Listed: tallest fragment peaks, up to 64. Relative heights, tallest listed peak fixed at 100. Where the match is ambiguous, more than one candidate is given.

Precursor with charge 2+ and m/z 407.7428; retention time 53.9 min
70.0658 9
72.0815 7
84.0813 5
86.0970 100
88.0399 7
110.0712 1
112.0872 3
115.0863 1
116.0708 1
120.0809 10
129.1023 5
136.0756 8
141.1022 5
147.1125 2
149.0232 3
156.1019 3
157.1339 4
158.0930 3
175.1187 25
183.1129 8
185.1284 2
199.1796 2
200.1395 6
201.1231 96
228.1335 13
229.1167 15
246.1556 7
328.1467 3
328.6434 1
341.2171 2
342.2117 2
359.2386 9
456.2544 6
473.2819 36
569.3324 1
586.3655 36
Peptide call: DLLNIAR
ID confidence: near certain, 99%
Lower-ranked matches: none in contention
Explained intensity: 82%
Observed mass: 813.471 Da
Residues the ladder does not order: D1-L2
Fragment assignments: imm(L/I) at 86.0970 | a2 at 201.1231 | y5 at 586.3655 | y4 at 473.2819 | y1 at 175.1187 | b2 at 229.1167 | internal LN at 228.1335 | y3 at 359.2386 | y2 at 246.1556 | a1 at 88.0399 | internal LN-CO at 200.1395 | internal IA-CO at 157.1339 | y1-NH3 at 158.0930 | imm(R-NH3) at 112.0872 | internal LLN at 341.2171 | y3-NH3 at 342.2117 | internal IA at 185.1284 | b5 at 569.3324

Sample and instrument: Sampled organism(s): Arabidopsis thaliana. Sample conditions: strain: Col-0; material: roots; treatment: naphthyl acetic acid; dose: 5 µM; time: 3 days after treatment (17 days growth); medium: 0.3x Murashige and Skoog, 1% sucrose, liquid; extract: anti-GFP co-immunoprecipitation of crosslinked microsomes. Proteins were cut into peptides with trypsin. Which instrument? Q Exactive.